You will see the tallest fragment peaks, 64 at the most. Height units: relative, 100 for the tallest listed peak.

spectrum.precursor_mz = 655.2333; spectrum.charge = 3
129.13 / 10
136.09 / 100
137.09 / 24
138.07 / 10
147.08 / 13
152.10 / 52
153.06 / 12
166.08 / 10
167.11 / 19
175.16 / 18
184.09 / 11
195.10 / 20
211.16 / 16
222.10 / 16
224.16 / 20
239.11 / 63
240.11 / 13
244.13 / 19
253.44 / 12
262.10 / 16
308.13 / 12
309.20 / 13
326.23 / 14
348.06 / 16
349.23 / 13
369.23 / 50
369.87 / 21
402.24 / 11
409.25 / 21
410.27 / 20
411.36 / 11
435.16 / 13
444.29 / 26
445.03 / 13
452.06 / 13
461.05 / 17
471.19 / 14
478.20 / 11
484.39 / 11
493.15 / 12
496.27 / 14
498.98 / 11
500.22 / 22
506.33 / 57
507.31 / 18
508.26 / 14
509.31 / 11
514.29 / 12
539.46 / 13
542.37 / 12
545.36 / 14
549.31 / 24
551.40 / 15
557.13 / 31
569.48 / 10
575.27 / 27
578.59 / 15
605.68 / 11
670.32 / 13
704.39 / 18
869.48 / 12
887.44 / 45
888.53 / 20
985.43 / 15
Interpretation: THSTSS(+79.97)SIGS(+79.97)GES(+79.97)PFSR, 0.55 or THSTSSS(+79.97)IGS(+79.97)GES(+79.97)PFSR, 0.20 or THST(+79.97)SSSIGS(+79.97)GES(+79.97)PFSR, 0.10 or THSTS(+79.97)SSIGS(+79.97)GES(+79.97)PFSR, 0.10
The doubt is over which residue is modified.
Protein: Protein NDRG3 (Ndrg3, Q9QYF9) | Location: 329-345 | Protein's organism: Mus musculus
Marked peaks for the leading candidate: b2+ 239.11, y4+ 506.33, y5-H3PO4+ 575.27, y3+ 409.25, y2-H2O+ 244.13, y4+ M+1 507.31, y1+ 175.16, y6-H3PO4+ 704.39, a2+ 211.16, y2+ 262.10, y9-H3PO4+ 985.43, b3+ 326.23, b5-H2O+ 496.27, b7-H3PO4+ 670.32, b5+ 514.29, b3-H2O+ 308.13, y9++ 542.37

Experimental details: The sample under study is from Mus musculus. Mass spectrometer: Orbitrap Fusion Lumos. Fragment masses are of low resolution, good to about 0.5 m/z.